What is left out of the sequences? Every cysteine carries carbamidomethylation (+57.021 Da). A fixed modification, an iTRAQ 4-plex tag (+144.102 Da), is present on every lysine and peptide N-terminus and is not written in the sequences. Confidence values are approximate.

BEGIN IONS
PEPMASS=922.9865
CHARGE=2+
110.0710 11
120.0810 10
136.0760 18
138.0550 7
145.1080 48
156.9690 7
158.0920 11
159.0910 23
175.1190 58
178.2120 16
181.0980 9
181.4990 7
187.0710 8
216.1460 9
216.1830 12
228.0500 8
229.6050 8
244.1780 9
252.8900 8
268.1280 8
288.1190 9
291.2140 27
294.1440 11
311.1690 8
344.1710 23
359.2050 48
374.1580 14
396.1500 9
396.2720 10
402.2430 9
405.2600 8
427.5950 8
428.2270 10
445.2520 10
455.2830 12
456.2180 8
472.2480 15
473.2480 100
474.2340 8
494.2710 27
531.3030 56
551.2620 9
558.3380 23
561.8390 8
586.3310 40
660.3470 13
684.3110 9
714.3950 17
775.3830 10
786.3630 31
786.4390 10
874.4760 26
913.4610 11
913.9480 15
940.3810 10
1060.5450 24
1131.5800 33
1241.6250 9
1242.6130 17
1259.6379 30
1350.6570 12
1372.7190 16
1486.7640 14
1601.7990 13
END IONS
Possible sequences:
1. VDNIQAGELTEGIWR, 99%
Calculated monoisotopic mass: 1843.9550 Da
Precursor mass error: +1.9 ppm
Intensity explained: 62%
Backbone bonds with an ion: 10 of 14
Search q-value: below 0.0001
Source protein: FACT complex subunit SSRP1 (Ssrp1, Q08943)
Residues: 40-54
Residues the ladder does not order: G7-E8, L9-T10, G12-W14
Peak assignments: 145.11 -> intact tag; 158.09 -> y1-NH3; 159.09 -> imm W; 175.12 -> y1; 187.07 -> internal GE; 216.18 -> a1; 244.18 -> b1; 288.12 -> internal TEG; 344.17 -> y2-NH3; 359.21 -> b2; 445.25 -> a3; 456.22 -> b3-NH3; 473.25 -> b3; 531.30 -> y4; 558.34 -> a4; 586.33 -> b4; 660.35 -> y5; 714.40 -> b5; 874.48 -> y7; 1060.55 -> y9; 1131.58 -> y10; 1241.63 -> y11-H2O; 1242.61 -> y11-NH3; 1259.64 -> y11; 1372.72 -> y12; 1486.76 -> y13; 1601.80 -> y14

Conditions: Sample source (organism): Mus musculus. Conditions of this sample: material: sperm; itraq mix: Cmtm4 knockout and wild type. Proteolysis was carried out with trypsin. Which instrument? Q Exactive.